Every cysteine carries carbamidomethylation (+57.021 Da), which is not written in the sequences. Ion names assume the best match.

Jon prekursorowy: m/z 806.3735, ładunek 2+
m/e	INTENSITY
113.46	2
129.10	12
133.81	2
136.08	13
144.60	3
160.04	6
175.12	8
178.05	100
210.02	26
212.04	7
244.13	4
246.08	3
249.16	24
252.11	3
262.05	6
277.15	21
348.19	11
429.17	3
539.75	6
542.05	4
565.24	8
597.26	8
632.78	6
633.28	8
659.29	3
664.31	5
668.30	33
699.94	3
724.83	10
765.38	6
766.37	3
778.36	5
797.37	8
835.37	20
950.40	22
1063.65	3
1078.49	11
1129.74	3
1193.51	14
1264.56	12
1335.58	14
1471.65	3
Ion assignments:
mz,ion
175.12,y1
565.24,y4
664.31,y5
778.36,y6
835.37,y7
950.40,y8
1078.49,y9
539.75,y9^2+
1193.51,y10
597.26,y10^2+
1264.56,y11
632.78,y11^2+
1335.58,y12
668.30,y12^2+
724.83,y13^2+
277.15,b2
348.19,b3
659.29,y12-H2O^2+
249.16,a2
797.37,p-H2O^2+
244.13,int(DK)
136.08,Y immonium
633.28,y11^2+ isotope
Candidates:
1. YLAADKDGNVTCER, probability 99%
Modifications: only the fixed ones; Monoisotopic mass: 1610.7359 Da; Backbone bonds with an ion: 11 of 13; Neutral mass: 1610.732 Da; Residues the ladder does not order: T11-E13

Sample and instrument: The study covers Homo sapiens and Mus musculus. Digestion was done with trypsin. The instrument in this experiment was Q Exactive.